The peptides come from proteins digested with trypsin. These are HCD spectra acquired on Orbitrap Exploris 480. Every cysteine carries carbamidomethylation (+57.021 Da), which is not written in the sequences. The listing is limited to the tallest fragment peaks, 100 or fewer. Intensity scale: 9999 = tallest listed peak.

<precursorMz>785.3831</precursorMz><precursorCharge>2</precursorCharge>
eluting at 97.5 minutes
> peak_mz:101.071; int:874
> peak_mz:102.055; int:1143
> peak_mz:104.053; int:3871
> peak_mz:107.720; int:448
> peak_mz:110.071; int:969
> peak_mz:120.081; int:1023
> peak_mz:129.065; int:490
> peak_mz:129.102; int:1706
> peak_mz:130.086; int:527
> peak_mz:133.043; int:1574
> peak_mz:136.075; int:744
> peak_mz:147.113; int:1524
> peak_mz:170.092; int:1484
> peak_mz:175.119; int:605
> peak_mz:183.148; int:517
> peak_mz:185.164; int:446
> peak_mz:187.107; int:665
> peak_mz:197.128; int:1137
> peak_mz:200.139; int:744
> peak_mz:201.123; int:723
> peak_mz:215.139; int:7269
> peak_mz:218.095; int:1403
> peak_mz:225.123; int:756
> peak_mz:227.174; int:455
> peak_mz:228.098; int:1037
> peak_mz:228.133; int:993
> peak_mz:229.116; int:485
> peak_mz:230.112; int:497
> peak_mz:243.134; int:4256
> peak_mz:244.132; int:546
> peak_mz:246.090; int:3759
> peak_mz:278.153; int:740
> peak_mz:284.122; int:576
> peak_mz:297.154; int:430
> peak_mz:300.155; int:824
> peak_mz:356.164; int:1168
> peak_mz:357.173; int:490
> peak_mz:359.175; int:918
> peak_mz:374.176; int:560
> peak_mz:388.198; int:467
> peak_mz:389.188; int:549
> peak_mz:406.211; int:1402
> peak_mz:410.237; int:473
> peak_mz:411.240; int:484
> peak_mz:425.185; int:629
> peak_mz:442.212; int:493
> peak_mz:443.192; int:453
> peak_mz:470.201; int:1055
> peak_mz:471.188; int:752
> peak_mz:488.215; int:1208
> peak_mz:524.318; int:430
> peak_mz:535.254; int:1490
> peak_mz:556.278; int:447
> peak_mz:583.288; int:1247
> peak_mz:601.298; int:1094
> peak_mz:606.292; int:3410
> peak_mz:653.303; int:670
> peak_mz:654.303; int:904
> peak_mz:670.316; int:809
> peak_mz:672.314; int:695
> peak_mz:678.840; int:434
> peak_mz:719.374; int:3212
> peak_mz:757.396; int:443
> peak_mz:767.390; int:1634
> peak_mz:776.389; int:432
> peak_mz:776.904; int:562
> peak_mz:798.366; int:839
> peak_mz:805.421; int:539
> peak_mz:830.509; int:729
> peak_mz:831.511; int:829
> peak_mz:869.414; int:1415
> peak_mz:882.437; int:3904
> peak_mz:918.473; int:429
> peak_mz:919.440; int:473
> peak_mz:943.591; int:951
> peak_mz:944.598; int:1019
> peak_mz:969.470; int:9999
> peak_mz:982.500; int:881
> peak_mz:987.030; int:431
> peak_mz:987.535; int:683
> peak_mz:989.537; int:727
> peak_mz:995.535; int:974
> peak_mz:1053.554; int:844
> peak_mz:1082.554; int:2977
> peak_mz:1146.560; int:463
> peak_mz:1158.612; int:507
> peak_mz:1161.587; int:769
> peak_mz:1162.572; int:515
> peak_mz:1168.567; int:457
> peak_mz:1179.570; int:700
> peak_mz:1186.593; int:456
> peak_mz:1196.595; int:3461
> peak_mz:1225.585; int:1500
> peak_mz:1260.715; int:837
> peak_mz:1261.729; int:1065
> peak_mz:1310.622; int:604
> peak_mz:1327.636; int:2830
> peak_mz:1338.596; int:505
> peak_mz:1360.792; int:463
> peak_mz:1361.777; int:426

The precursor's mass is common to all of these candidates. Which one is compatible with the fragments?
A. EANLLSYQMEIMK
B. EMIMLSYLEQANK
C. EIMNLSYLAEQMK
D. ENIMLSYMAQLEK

C fits best. Per candidate, the matched b and y ions number 3 for A, 3 for B, 15 for C and 8 for D.

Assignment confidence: 99%
Fragment matches:
969.470	y8
215.139	a2
243.134	b2
882.437	y7
104.053	imm M
246.090	int MN
1196.595	y10
606.292	y5
719.374	y6
1082.554	y9
1327.636	y11
129.102	y1-H2O
147.113	y1
535.254	y4
218.095	int MN-CO
406.211	y3
583.288	b5-H2O
488.215	b4
356.164	b3-H2O
102.055	a1
601.298	b5
470.201	b4-H2O
228.133	int NL
359.175	int IMN
101.071	imm Q
670.316	b6-H2O
225.123	b2-H2O
471.188	b4-NH3
136.075	imm Y
200.139	int NL-CO
278.153	y2
201.123	int LS
1179.570	y10-NH3
374.176	b3
389.188	y3-NH3
130.086	y1-NH3
388.198	y3-H2O